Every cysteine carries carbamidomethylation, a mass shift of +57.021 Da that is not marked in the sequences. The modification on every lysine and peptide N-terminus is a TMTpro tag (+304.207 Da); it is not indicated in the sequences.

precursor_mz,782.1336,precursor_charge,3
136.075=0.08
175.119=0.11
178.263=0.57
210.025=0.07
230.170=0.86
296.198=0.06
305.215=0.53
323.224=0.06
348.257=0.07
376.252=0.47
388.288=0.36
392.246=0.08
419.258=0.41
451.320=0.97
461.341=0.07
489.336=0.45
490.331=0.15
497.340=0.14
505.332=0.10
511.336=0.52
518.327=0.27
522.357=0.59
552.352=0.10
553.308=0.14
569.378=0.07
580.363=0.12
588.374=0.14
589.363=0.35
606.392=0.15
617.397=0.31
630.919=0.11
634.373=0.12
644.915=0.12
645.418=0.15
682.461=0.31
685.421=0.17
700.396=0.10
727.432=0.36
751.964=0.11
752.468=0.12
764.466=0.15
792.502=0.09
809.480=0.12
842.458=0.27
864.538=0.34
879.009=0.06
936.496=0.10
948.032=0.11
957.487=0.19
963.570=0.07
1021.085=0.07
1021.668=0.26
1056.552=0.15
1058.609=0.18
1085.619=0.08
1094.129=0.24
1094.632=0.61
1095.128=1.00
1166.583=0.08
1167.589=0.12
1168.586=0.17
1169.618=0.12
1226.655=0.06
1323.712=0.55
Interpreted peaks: y1 451.320, y2 580.363, y3 727.432, y4 842.458, y5 957.487, y6 1056.552, y8 1226.655, y9 1323.712, y12++ 963.570, b1 419.258, b2 518.327, b3 589.363, b4 1021.668, b4++ 511.336, b6++ 588.374, b7++ 644.915, b9++ 751.964, b10++ 809.480, a2 490.331, intact tag 305.215, b7++ iso1 645.418, b9++ iso1 752.468
Top candidate: NVAKPGLVDDFEK
Reliability: confident, 99%
Mods: only the fixed ones | Molecular formula: C88[13C]21H177N19[15N]6O30 | Precursor error: +7.2 ppm | Bond coverage: 12 of 12 | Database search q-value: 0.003 | Protein: ATP synthase peripheral stalk subunit d, mitochondrial (Atp5pd, Q9DCX2) | Organism: Mus musculus | Measured neutral mass: 2343.379 Da | Specificity: one end was not made by the enzyme | Order not shown by the fragments: none

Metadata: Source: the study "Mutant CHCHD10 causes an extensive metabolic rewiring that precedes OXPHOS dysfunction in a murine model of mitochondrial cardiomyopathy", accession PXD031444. Species sampled: Mus musculus. Recorded for this sample: material: heart. Enzyme: trypsin. The instrument was Orbitrap Fusion Lumos, and the fragmentation method was HCD.